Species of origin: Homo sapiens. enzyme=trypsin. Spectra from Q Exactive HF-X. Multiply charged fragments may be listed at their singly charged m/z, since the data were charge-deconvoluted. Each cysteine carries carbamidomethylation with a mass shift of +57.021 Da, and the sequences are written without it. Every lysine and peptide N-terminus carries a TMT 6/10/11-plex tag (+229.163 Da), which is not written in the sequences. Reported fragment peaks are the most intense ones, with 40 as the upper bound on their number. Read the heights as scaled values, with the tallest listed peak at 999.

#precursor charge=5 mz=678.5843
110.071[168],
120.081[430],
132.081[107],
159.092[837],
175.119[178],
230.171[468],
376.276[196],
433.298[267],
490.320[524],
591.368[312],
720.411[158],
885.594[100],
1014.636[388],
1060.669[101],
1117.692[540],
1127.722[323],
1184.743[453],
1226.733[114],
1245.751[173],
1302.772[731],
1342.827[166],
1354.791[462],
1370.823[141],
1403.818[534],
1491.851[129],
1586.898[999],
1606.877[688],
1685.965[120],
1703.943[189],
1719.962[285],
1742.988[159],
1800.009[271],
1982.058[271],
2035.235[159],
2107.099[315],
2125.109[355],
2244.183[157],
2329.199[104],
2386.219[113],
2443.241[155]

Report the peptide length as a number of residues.
Residue count: 26.

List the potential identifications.
- GQIKEIGWTDVGGWTGQGGSILGTKR - 0.99

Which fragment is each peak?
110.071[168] ?,
120.081[430] ?,
132.081[107] ?,
159.092[837] immonium W,
175.119[178] y1,
230.171[468] whole tag,
376.276[196] ?,
433.298[267] ?,
490.320[524] ?,
591.368[312] ?,
720.411[158] ?,
885.594[100] b4,
1014.636[388] b5,
1060.669[101] y8,
1117.692[540] y9,
1127.722[323] b6,
1184.743[453] b7,
1226.733[114] ?,
1245.751[173] y10,
1302.772[731] y11,
1342.827[166] a8,
1354.791[462] ?,
1370.823[141] b8,
1403.818[534] y12,
1491.851[129] ?,
1586.898[999] b10,
1606.877[688] ?,
1685.965[120] b11,
1703.943[189] y15,
1719.962[285] ?,
1742.988[159] b12,
1800.009[271] b13,
1982.058[271] ?,
2035.235[159] ?,
2107.099[315] ?,
2125.109[355] ?,
2244.183[157] y20-H2O,
2329.199[104] ?,
2386.219[113] ?,
2443.241[155] ?

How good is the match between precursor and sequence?
Calculated m/z 678.5847 implies an error of -0.6 ppm.

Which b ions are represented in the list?
b4, b5, b6, b7, b8, b10, b11, b12 and b13.